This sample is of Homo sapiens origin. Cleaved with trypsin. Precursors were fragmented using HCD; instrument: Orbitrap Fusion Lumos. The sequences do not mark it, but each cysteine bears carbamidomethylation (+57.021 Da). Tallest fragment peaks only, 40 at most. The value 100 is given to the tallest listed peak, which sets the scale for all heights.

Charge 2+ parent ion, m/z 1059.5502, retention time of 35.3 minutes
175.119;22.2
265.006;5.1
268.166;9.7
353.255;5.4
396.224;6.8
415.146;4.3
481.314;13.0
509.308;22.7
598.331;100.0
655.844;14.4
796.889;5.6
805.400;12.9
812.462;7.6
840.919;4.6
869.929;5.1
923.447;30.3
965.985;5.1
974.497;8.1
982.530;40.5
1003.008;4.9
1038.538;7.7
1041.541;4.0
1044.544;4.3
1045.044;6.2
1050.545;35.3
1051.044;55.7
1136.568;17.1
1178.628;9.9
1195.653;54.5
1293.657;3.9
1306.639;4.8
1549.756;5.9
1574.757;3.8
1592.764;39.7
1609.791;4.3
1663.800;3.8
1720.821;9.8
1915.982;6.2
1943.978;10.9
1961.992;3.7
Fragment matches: 175.119 -> y1; 812.462 -> y8; 982.530 -> y10; 1195.653 -> y12; 598.331 -> y12++; 655.844 -> y13++; 1609.791 -> y16; 805.400 -> y16++; 840.919 -> y17++; 974.497 -> y20++; 1003.008 -> y21++; 268.166 -> b3; 509.308 -> b6; 923.447 -> b10; 1136.568 -> b12; 1306.639 -> b14; 1943.978 -> b21; 1178.628 -> y12-NH3; 1293.657 -> y13-NH3; 1592.764 -> y16-NH3; 796.889 -> y16-NH3++; 1663.800 -> y17-NH3; 1720.821 -> y18-NH3; 965.985 -> y20-NH3++; 481.314 -> a6; 1915.982 -> a21; 1050.545 -> precursor-H2O++; 1051.044 -> precursor-NH3++; 415.146 -> internal P(ox)GED
Assignment: LGPLGAP(ox)GEDGRP(ox)GPP(ox)GSIGIR
How sure: 35%
Could also be: another sequence or form (prob. 65%)
Precursor neutral mass: 2117.086 Da